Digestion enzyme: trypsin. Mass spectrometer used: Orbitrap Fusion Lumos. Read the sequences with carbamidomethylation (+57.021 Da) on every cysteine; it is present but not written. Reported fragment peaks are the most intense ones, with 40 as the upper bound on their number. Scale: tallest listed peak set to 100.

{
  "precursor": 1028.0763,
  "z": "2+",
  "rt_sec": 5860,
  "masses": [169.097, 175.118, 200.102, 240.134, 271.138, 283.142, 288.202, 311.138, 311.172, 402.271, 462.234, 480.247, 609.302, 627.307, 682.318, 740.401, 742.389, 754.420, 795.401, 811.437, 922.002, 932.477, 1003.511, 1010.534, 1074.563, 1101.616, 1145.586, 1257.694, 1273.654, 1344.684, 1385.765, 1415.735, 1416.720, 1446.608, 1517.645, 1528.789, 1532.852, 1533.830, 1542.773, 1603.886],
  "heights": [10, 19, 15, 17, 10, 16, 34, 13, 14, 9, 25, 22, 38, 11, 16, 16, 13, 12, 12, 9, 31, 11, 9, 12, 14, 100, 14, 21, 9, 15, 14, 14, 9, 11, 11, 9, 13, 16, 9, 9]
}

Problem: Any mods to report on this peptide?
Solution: No modification to report.

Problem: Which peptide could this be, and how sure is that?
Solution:
1. VIPAAAFQGVPHLTHLDLR (0.99)

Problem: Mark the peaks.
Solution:
175.118 y1
288.202 y2
754.420 y6
1101.616 y9
1257.694 y11
1385.765 y12
1603.886 y14
922.002 y17^2
240.134 int(PAA)
311.172 int(PAAA)
Likely also present: GAAAQGQTQTVAAQAQALAAQAAAAAHAAQAHR, 3+, precursor 1027.86. Ions: b3 200.102, b4 271.138, y9 932.477, y10 1003.511, y12 1145.586, y13 1273.654, y14 1344.684